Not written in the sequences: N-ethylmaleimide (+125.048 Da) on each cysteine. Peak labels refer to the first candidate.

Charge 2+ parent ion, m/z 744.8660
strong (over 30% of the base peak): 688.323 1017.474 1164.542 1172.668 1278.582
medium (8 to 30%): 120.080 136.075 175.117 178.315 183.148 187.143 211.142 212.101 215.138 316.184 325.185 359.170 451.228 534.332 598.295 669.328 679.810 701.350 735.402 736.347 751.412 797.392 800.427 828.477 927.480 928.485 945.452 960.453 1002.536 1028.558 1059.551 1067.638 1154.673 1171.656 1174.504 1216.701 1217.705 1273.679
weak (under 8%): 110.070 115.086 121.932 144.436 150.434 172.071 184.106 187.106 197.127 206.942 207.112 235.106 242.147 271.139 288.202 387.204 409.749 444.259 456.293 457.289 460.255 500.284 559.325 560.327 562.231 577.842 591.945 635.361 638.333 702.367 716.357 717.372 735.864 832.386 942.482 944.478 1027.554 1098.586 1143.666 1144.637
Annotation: y1 +R 175.12; y3 +FE 451.23; y4 +F 598.30; y5 +A 669.33; y6 +Q 797.39; y7 +Y 960.45; y8 +G 1017.47; y9 +F 1164.54; y10 +N 1278.58; y11 2+ +P 688.32; b2 +LP 211.14; b3 +N 325.19; y11-NH3 2+ 679.81; a2 183.15; parent-H2O 2+ 735.86; parent-NH3 2+ 736.35; internal PN-CO 184.11; internal PN 212.10; internal PNF 359.17; immonium F 120.08; immonium Y 136.08
Possible identities:
1. LPNFGYQAFFER | 99%
Modified residues: none
Chemical formula: C72H97N17O18
Theoretical neutral mass: 1487.7197 Da
Precursor mass error: -1.5 ppm
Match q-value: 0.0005

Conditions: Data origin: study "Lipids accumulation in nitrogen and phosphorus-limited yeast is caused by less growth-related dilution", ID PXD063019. The study covers Yarrowia lipolytica and Rhodotorula toruloides. Sample conditions: strain: IFO0880; material: cells; method: label-free data-dependent acquisition, Orbitrap Fusion Lumos. Protease for the digest: trypsin. Fragmentation type: HCD.